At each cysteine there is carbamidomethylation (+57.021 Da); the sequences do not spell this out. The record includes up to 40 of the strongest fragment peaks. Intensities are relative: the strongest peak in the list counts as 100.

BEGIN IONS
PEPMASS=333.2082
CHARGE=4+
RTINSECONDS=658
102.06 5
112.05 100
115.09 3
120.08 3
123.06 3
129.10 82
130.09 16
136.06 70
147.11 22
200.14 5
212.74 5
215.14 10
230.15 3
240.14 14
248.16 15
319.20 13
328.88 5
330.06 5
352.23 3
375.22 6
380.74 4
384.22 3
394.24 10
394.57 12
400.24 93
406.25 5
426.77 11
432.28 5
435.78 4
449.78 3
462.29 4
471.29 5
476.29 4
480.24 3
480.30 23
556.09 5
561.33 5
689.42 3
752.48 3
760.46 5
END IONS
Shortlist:
1. LEKAKAKELATK | 0.99
Theoretical neutral mass: 1328.8028 Da; From protein: Large ribosomal subunit protein eL8 (RPL7A, P62424); Taxon: Homo sapiens; Measured neutral mass: 1328.804 Da; Residues whose order the peaks leave open: E2-K3, A4-K5
Explained peaks: 102.06 -> imm E, 129.10 -> y1-H2O, 130.09 -> y1-NH3, 147.11 -> y1, 215.14 -> a2, 230.15 -> y2-H2O, 248.16 -> y2, 319.20 -> y3, 380.74 -> y7²⁺, 406.25 -> y11³⁺, 432.28 -> y4, 435.78 -> y8-H2O²⁺, 449.78 -> b8²⁺, 471.29 -> y9-H2O²⁺, 480.30 -> y9²⁺, 561.33 -> y5, 689.42 -> y6, 760.46 -> y7

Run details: The sample originates from Homo sapiens. The sample: material: breast milk. Peptides were generated by digestion with trypsin. Dissociation method: HCD.